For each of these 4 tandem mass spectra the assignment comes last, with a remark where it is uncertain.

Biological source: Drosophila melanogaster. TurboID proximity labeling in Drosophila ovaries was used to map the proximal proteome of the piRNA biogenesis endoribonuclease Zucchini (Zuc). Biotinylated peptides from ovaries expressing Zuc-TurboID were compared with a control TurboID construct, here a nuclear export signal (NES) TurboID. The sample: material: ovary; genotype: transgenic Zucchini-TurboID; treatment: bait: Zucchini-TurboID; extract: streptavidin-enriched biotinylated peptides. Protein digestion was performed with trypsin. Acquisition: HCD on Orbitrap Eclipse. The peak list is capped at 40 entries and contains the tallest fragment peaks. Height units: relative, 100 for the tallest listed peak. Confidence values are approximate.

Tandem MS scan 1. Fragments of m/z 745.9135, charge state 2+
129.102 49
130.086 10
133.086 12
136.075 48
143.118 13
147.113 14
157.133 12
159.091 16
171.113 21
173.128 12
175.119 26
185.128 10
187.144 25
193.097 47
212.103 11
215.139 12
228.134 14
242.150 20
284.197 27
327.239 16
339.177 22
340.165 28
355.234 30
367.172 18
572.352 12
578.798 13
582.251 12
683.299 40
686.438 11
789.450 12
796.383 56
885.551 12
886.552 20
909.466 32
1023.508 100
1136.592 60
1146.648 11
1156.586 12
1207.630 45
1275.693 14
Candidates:
- LGIAINLITYEDR, probability 0.99
Ion assignments:
136.075 imm. Y
143.118 a2
157.133 int. IA-28
171.113 b2
175.119 y1
185.128 int. IA
187.144 int. IT-28
215.139 int. IT
228.134 int. IN
242.150 int. GIA
284.197 b3
327.239 a4
355.234 b4
582.251 y4
683.299 y5
796.383 y6
909.466 y7
1023.508 y8
1136.592 y9
1207.630 y10

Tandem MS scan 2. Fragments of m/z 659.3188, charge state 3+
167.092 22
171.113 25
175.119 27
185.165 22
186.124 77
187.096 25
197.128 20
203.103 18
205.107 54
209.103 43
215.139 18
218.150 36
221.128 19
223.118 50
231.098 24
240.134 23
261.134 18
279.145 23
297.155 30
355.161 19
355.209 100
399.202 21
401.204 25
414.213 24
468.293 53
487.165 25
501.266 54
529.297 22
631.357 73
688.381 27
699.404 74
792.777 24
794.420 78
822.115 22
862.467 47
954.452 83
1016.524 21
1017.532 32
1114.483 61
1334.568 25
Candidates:
- [+57.0215]-KITELGYC[+57.0215]C[+57.0215]YYIHAK, probability 0.65
- K[+57.0215]ITELGYC[+57.0215]C[+57.0215]YYIHAK, probability 0.25
The peaks do not settle the modification site.
Ion assignments for the leading candidate:
171.113 int. LG
186.124 b1
197.128 int. IT-18
203.103 int. TE-28
209.103 int. HA
215.139 int. IT
218.150 y2
231.098 int. TE
355.209 y3
401.204 int. TELG
414.213 int. YIH
468.293 y4
487.165 int. C[+57.0215]YY
529.297 b4
631.357 y5
699.404 b6
794.420 y6
862.467 b7
954.452 y7
1114.483 y8
1334.568 y10

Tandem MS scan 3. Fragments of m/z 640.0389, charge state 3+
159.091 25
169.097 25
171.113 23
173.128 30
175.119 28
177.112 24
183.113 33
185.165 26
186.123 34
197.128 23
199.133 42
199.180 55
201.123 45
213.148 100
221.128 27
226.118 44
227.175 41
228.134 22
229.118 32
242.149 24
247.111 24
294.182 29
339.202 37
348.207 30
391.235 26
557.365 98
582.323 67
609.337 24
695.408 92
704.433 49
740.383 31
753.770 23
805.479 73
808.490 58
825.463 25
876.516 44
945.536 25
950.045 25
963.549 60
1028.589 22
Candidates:
- KDPQILLFSATFPLTVK, probability 0.99
Ion assignments:
173.128 int. TV-28
183.113 int. TV-18
199.180 int. IL-28
201.123 int. TV
226.118 b2-18
227.175 int. IL
242.149 int. QI
339.202 b6-18^2
348.207 b6^2
557.365 y5
582.323 b5
695.408 b6
704.433 y6
805.479 y7
808.490 b7
876.516 y8
945.536 y9-18
963.549 y9

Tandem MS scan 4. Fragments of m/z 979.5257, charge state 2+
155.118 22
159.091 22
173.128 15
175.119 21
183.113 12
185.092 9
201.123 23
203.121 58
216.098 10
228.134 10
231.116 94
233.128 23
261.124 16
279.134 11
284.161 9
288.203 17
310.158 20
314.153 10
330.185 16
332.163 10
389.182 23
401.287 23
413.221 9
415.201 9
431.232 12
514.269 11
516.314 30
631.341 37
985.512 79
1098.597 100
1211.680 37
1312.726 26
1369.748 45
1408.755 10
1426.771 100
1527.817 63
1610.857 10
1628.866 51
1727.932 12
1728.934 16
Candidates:
- VMVTTGGTILK[+226.0776]DDILR, probability 0.90
Ion assignments:
173.128 int. VT-28
175.119 y1
183.113 int. VT-18
201.123 int. VT
203.121 a2
216.098 int. TGG
231.116 b2
288.203 y2
314.153 int. MVT-18
330.185 b3
332.163 int. MVT
401.287 y3
413.221 b4-18
431.232 b4
514.269 b5-18
516.314 y4
631.341 y5
985.512 y6
1098.597 y7
1211.680 y8
1312.726 y9
1369.748 y10
1408.755 y11-18
1426.771 y11
1527.817 y12
1610.857 y13-18
1628.866 y13
1727.932 y14
1728.934 y14 iso1